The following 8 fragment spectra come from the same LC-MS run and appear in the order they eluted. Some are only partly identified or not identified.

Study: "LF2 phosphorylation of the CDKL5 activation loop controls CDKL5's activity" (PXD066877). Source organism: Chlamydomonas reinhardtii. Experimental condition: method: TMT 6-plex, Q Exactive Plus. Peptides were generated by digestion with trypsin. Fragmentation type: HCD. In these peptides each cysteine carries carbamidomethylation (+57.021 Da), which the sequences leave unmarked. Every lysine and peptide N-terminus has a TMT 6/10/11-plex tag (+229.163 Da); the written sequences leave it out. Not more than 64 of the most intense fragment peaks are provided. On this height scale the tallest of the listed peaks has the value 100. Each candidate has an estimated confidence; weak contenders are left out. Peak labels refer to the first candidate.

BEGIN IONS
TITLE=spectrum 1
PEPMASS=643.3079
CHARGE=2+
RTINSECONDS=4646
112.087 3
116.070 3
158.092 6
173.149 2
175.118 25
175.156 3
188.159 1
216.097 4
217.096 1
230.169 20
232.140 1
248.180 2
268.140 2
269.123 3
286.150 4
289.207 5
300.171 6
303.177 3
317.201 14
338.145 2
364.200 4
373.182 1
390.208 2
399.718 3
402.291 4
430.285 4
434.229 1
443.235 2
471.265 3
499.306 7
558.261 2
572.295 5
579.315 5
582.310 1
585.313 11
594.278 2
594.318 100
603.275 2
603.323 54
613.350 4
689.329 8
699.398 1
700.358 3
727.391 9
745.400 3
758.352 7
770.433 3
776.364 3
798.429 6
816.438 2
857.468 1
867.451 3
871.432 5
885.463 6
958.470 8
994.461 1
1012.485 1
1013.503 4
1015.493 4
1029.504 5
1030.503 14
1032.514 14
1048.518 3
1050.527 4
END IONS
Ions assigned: 175.118 = y1 +R, 303.177 = y2 +Q, 390.208 = y3 +S, 689.329 = y7, 317.201 = b1 +S, 430.285 = b2 +I, 158.092 = y1-NH3, 286.150 = y2-NH3, 373.182 = y3-NH3, 443.235 = y4-H2O, 558.261 = y5-NH3, 758.352 = y8-H3PO4, 871.432 = y9-H3PO4, 499.306 = b3-H3PO4, 613.350 = b5-H3PO4, 727.391 = b6-H3PO4, 798.429 = b7-H3PO4, 885.463 = b8-H3PO4, 289.207 = a1, 402.291 = a2, 594.318 = precursor-H3PO4++, 216.097 = internal SQ, 112.087 = imm R-NH3, 230.169 = cleaved tag
Candidate: SIS(+79.97)GGNASQR
How sure: almost certain, 99%
Other candidates: nothing close

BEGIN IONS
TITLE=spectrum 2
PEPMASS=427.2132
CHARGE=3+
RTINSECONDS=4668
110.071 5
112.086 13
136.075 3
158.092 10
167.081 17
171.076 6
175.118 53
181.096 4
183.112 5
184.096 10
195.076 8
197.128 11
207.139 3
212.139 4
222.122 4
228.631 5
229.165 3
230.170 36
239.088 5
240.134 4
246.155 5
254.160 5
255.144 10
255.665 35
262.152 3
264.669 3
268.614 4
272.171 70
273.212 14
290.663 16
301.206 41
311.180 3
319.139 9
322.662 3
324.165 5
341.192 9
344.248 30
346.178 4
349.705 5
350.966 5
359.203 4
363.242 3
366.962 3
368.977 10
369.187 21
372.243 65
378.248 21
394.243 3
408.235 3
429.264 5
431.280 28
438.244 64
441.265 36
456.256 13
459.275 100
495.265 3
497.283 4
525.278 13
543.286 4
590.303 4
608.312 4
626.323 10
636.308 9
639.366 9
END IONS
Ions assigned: 175.118 = y1 +R, 272.171 = y2 +P, 359.203 = y3 +S, 456.256 = y4 +P, 228.631 = y4++, 301.206 = b1 +A, 372.243 = b2 +A, 459.275 = b3 +S, 158.092 = y1-NH3, 254.160 = y2-H2O, 255.144 = y2-NH3, 341.192 = y3-H2O, 438.244 = y4-H2O, 525.278 = y5-H3PO4, 626.323 = y6-H3PO4, 441.265 = b3-H2O, 639.366 = b5-H2O, 273.212 = a1, 344.248 = a2, 431.280 = a3, 112.086 = imm R-NH3, 230.170 = cleaved tag
Candidate: AASPTS(+79.97)PSPR
How sure: about even, 60%
Other candidates: AASPT(+79.97)SPSPR [less likely, 25%]; AASPTSPS(+79.97)PR [less likely, 15%]
These differ only in where the modification sits.

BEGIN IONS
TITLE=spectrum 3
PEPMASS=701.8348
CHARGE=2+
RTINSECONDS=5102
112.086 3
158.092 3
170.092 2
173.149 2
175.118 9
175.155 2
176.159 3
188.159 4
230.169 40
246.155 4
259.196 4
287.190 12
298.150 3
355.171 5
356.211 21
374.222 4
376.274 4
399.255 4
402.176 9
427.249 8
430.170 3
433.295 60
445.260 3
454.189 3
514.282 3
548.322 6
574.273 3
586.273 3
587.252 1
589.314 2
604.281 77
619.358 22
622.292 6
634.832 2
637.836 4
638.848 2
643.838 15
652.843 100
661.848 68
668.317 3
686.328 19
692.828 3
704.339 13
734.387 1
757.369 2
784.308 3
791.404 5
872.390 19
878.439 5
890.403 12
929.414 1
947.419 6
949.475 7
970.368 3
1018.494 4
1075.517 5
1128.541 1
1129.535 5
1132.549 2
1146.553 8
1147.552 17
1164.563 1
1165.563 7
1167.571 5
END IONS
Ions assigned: 376.274 = y1 +K, 433.295 = y2 +G, 548.322 = y3 +D, 619.358 = y4 +A, 734.387 = y5 +D, 791.404 = y6 +G, 878.439 = y7 +S, 949.475 = y8 +A, 287.190 = b1 +G, 454.189 = b2 +S(+79.97), 784.308 = b6, 970.368 = b8 +AD, 1018.494 = y9-H3PO4, 356.211 = b2-H3PO4, 427.249 = b3-H3PO4, 514.282 = b4-H3PO4, 686.328 = b6-H3PO4, 757.369 = b7-H3PO4, 872.390 = b8-H3PO4, 929.414 = b9-H3PO4, 259.196 = a1, 652.843 = precursor-H3PO4++, 692.828 = precursor-H2O++, 230.169 = cleaved tag
Candidate: GS(+79.97)ASGDADGK
How sure: almost certain, 98%
Other candidates: nothing close

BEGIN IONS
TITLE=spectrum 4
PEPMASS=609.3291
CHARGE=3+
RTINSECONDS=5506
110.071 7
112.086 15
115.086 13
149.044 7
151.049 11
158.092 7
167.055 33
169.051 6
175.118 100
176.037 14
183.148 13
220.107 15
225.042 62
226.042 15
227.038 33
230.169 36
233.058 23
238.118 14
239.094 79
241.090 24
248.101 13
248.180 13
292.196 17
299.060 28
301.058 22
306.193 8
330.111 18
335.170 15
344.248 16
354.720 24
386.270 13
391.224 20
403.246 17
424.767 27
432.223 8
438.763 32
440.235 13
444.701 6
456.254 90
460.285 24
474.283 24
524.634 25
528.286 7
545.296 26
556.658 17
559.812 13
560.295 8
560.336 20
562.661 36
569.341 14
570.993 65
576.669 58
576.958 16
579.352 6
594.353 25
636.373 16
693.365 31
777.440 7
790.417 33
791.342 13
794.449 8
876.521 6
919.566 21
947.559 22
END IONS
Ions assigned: 175.118 = y1 +R, 386.270 = b1 +R, 306.193 = b3++ +PQ, 354.720 = b4++ +P, 403.246 = b5++ +P, 876.521 = b6 +A, 438.763 = b6++, 947.559 = b7 +A, 474.283 = b7++, 579.352 = b9++ +PL, 636.373 = b10++ +N, 158.092 = y1-NH3, 391.224 = y7-H3PO4++, 594.353 = b3-NH3, 777.440 = b13-H3PO4++, 919.566 = a7, 576.669 = precursor-H3PO4+++, 112.086 = imm R-NH3, 230.169 = cleaved tag
Candidate: RPQPPAAPLNS(+79.97)GRR
How sure: almost certain, 99%
Other candidates: nothing close

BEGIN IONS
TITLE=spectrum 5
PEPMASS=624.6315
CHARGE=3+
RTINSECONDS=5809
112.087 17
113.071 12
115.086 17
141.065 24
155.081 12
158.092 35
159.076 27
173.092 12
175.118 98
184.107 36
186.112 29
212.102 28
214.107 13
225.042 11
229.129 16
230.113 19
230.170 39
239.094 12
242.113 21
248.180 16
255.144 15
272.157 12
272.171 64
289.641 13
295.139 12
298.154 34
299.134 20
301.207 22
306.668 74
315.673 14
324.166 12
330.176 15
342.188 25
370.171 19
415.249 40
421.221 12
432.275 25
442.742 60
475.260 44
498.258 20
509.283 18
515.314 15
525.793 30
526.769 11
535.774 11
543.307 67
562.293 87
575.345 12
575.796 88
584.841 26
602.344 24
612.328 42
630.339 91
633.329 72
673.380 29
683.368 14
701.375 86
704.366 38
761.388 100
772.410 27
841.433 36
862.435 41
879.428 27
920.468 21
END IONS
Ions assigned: 175.118 = y1 +R, 475.260 = y5, 562.293 = y6 +S, 633.329 = y7 +A, 704.366 = y8 +A, 761.388 = y9 +G, 862.435 = y10 +T, 301.207 = b1 +A, 415.249 = b2 +N, 543.307 = b3 +Q, 630.339 = b4 +S, 701.375 = b5 +A, 772.410 = b6 +A, 158.092 = y1-NH3, 229.129 = y2-NH3, 330.176 = y3-NH3, 612.328 = b4-H2O, 683.368 = b5-H2O, 841.433 = b7-H3PO4, 515.314 = a3, 602.344 = a4, 673.380 = a5, 141.065 = internal SA-H2O, 155.081 = internal AT-H2O, 159.076 = internal SA, 173.092 = internal AT, 212.102 = internal SAA-H2O, 230.113 = internal SAA, 112.087 = imm R-NH3, 230.170 = cleaved tag
Candidate: ANQSAAS(+79.97)ATGAASGATAR
How sure: almost certain, 99%
Other candidates: nothing close

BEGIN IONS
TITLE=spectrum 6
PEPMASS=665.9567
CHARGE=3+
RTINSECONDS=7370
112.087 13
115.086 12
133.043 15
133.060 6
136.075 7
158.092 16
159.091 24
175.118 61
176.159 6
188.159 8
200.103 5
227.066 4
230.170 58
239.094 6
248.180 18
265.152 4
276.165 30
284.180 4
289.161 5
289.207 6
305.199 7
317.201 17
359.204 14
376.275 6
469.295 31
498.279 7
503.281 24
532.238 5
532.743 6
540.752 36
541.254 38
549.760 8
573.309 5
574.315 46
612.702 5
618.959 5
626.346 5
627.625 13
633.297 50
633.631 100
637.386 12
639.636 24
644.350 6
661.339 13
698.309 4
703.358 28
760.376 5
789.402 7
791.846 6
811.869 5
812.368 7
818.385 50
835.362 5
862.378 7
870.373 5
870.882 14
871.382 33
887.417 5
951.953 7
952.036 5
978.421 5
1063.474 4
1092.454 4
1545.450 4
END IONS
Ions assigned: 175.118 = y1 +R, 276.165 = y2 +T, 317.201 = b1 +S, 503.281 = b2 +W, 574.315 = b3 +A, 703.358 = b4 +E, 818.385 = b5 +D, 978.421 = b6 +C, 1092.454 = b7 +N, 158.092 = y1-NH3, 359.204 = y3-H3PO4, 540.752 = y8-H3PO4++, 698.309 = y11-H3PO4++, 811.869 = b11-H3PO4++, 862.378 = b12-H3PO4++, 289.207 = a1, 633.297 = precursor-H3PO4+++, 112.087 = imm R-NH3, 133.043 = imm C(cam), 136.075 = imm Y, 159.091 = imm W, 230.170 = cleaved tag, 541.254 = y8-H3PO4++ M+1, 633.631 = precursor-H3PO4+++ M+1, 812.368 = b11-H3PO4++ M+1
Candidate: SWAEDCNQYRT(+79.97)TR
How sure: highly likely, 90%
Other candidates: SWAEDCNQYRTT(+79.97)R [less likely, 5%]
These differ only in where the modification sits.

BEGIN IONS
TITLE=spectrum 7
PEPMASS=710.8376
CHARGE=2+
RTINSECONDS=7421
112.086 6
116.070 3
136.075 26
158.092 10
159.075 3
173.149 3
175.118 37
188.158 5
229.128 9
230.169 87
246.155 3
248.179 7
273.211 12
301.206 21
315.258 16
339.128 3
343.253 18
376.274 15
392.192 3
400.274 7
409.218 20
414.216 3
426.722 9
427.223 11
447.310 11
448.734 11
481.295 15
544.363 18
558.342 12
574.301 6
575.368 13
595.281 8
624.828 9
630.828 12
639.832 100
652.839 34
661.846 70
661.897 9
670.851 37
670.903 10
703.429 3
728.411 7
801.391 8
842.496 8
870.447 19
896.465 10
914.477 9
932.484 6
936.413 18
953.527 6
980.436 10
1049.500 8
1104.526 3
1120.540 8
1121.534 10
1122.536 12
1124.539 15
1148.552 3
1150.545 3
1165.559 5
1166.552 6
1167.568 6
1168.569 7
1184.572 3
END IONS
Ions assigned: 175.118 = y1 +R, 246.155 = y2 +A, 409.218 = y3 +Y, 595.281 = y5 +GE, 343.253 = b1 +L, 400.274 = b2 +G, 558.342 = b4 +GT, 158.092 = y1-NH3, 229.128 = y2-NH3, 392.192 = y3-NH3, 980.436 = y10-H3PO4, 728.411 = b6-H3PO4, 914.477 = b8-H3PO4, 315.258 = a1, 661.846 = precursor-H3PO4++, 112.086 = imm R-NH3, 136.075 = imm Y, 230.169 = cleaved tag
Candidate: LGGTTS(+79.97)GEYAR
How sure: about even, 55%
Other candidates: LGGTT(+79.97)SGEYAR [about even, 40%]
These differ only in where the modification sits.

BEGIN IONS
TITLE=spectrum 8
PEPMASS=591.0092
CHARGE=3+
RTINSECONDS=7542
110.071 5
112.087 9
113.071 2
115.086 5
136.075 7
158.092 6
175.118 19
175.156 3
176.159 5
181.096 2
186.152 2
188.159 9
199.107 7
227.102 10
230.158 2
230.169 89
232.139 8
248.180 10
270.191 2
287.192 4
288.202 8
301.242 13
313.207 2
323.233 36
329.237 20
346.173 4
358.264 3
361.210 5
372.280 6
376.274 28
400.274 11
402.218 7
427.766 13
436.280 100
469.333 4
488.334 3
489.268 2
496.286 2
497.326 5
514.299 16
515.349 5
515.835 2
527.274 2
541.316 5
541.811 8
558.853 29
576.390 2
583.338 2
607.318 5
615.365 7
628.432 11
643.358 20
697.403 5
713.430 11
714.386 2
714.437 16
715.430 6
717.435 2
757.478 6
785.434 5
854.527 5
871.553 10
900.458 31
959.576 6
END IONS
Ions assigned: 376.274 = y1 +K, 323.233 = y3++ +LR, 871.553 = y5 +PE, 436.280 = y5++, 329.237 = b1 +V, 400.274 = b2 +A, 643.358 = b4 +NE, 785.434 = b6 +AA, 900.458 = b7 +D, 358.264 = y1-H2O, 515.349 = y2-NH3, 628.432 = y3-NH3, 757.478 = y4-NH3, 854.527 = y5-NH3, 427.766 = y5-NH3++, 301.242 = a1, 372.280 = a2, 615.365 = a4, 199.107 = internal PE-CO, 227.102 = internal PE, 270.191 = internal LR, 496.286 = internal PELR, 112.087 = imm R-NH3, 230.169 = cleaved tag
Candidate: VANEAADPELRK
How sure: almost certain, 99%
Other candidates: nothing close